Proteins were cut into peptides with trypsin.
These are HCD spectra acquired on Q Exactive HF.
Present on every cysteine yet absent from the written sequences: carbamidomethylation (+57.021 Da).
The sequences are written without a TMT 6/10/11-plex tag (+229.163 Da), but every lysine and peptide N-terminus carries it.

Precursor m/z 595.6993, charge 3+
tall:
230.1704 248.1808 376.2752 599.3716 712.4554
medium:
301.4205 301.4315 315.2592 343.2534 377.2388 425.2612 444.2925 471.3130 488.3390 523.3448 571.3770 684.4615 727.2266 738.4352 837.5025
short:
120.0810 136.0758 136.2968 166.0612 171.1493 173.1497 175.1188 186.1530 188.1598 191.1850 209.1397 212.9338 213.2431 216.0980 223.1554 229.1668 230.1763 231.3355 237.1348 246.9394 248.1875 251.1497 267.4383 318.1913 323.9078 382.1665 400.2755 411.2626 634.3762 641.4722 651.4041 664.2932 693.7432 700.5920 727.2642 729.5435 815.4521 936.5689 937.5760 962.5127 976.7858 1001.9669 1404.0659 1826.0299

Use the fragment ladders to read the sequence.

Taking the precursor at m/z 595.6993 with its charge of 3+, we get a neutral mass of 1784.076 Da.

Here is the y series, read from the C-terminus and starting from water plus a proton (19.018):
y1 376.2752: +357.2574 = K(+229.16)
y2 523.3448: +147.0696 = F
y3 651.4041: +128.0593 = Q
y4 738.4352: +87.0311 = S
y5 837.5025: +99.0673 = V
y6 936.5689: +99.0664 = V
Mass difference, last y ion to MH+: 848.51 = a gap of unknown composition

b ladder as read from the N-terminus, with a proton (1.007) as the base:
b1 343.2534: +342.2461 = L/I with the terminal +229.16
b2 471.3130: +128.0596 = Q
b3 599.3716: +128.0586 = Q
b4 712.4554: +113.0838 = L/I

Joining the ladders at b 712.4554 and y 936.5689: 137.07 = H

Peptide match IQQIHVVSQFK; calc. mass 1784.071 Da. The masses do not tell L from I, so that choice is not read from the ladders.

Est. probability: 99%
Annotated peaks: 376.2752 -> y1; 523.3448 -> y2; 651.4041 -> y3; 738.4352 -> y4; 837.5025 -> y5; 936.5689 -> y6; 343.2534 -> b1; 471.3130 -> b2; 599.3716 -> b3; 712.4554 -> b4; 425.2612 -> b5++; 634.3762 -> y3-NH3; 315.2592 -> a1; 571.3770 -> a3; 684.4615 -> a4; 209.1397 -> internal-HV-CO; 216.0980 -> internal-SQ; 223.1554 -> internal-IH-CO; 237.1348 -> internal-HV; 251.1497 -> internal-IH; 120.0810 -> imm F; 230.1704 -> tag ion